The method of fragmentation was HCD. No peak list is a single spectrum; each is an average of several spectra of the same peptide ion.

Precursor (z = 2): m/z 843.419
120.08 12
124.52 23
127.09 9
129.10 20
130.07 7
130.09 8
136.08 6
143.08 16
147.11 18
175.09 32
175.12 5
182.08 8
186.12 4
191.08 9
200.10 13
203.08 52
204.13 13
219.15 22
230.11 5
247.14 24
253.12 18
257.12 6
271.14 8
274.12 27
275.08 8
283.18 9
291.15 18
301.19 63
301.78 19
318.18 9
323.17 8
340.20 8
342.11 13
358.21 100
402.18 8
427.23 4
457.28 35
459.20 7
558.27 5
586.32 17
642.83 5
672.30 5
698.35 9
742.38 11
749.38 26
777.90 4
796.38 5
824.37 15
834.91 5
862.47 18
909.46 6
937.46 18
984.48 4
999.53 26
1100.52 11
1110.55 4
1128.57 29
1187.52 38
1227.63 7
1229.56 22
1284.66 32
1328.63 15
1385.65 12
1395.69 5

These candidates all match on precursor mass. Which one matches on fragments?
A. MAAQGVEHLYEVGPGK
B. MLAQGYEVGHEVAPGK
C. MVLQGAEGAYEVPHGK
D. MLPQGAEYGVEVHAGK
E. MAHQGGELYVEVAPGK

Candidate A, MAAQGVEHLYEVGPGK.

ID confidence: 99%
Labelled peaks: 129.10: y1-18, 130.09: y1-17, 136.08: imm Y, 143.08: internal AA, 147.11: y1, 175.09: a2, 186.12: y2-18, 200.10: internal AQ, 203.08: b2, 204.13: y2, 257.12: internal AQG, 271.14: internal AAQ, 274.12: b3, 283.18: y3-18, 301.19: y3, 340.20: y4-18, 358.21: y4, 402.18: b4, 457.28: y5, 459.20: b5, 558.27: b6, 586.32: y6, 642.83: y12^2, 698.35: y13-17^2, 742.38: y14^2, 749.38: y7, 777.90: y15^2, 796.38: a8, 824.37: b8, 834.91: precursor-17^2, 862.47: y8, 909.46: a9, 937.46: b9, 999.53: y9, 1100.52: b10, 1110.55: y10-18, 1128.57: y10, 1227.63: y11, 1229.56: b11, 1284.66: y12, 1328.63: b12, 1385.65: b13, 1395.69: y13-17